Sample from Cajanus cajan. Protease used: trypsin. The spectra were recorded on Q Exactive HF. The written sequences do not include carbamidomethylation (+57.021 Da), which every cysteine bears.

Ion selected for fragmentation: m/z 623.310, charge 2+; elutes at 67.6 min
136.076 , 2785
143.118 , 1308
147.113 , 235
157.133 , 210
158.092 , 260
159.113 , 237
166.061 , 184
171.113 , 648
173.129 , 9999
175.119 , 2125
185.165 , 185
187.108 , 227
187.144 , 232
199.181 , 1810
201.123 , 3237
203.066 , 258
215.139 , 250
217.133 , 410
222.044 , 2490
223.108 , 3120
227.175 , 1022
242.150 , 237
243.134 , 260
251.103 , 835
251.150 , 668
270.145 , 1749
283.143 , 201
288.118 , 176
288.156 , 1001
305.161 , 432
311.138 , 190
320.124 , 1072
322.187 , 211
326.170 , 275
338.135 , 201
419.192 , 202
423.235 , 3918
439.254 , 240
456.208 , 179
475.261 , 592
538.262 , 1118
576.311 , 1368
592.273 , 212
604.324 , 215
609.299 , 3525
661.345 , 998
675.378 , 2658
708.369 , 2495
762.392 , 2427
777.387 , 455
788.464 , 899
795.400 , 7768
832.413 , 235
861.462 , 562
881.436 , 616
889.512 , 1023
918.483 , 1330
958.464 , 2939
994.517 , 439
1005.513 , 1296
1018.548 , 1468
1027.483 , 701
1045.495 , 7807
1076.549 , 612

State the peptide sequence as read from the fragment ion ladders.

Taking the precursor at m/z 623.310 with its charge of 2+, we get a neutral mass of 1244.605 Da.

y series read C-terminus first; origin at water plus a proton (19.018):
y1 175.119: +156.101 = R
y2 322.187: +147.068 = F
y3 423.235: +101.048 = T
y4 538.262: +115.027 = D
y5 609.299: +71.037 = A
y7 795.400: +186.101 = perhaps S + V (order unknown)
y8 958.464: +163.064 = Y
y9 1045.495: +87.031 = S
From the final y ion to the whole peptide (MH+): 200.12 = perhaps L/I + S, or T + V (order unknown)

b ions, from the N-terminus, starting at a proton (1.007):
b2 201.123: +200.116 = perhaps L/I + S, or T + V (order unknown)
b3 288.156: +87.033 = S

What the steps support is <gap 200.116>SY<gap 186.101>ADTFR; they leave the rest open.

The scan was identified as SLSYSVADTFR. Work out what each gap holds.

200.116 = SL (calculated 200.116)
186.101 = SV (calculated 186.100)
Total: 1244.604 Da calculated, 1244.605 Da from the precursor.

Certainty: 99%
Fragment ions: imm(Y) 136.08 | VA-CO internal 143.12 | y1-NH3 158.09 | SV-CO internal 159.11 | VA internal 171.11 | a2 173.13 | y1 175.12 | SV internal 187.11 | b2 201.12 | SY-CO internal 223.11 | SY internal 251.10 | b3-H2O 270.15 | ADT internal 288.12 | b3 288.16 | y2-NH3 305.16 | SYS-H2O internal 320.12 | y2 322.19 | SYS internal 338.14 | y3 423.24 | y4 538.26 | y5-NH3 592.27 | y5 609.30 | y7-H2O 777.39 | y7 795.40 | y8 958.46 | y9-H2O 1027.48 | y9 1045.50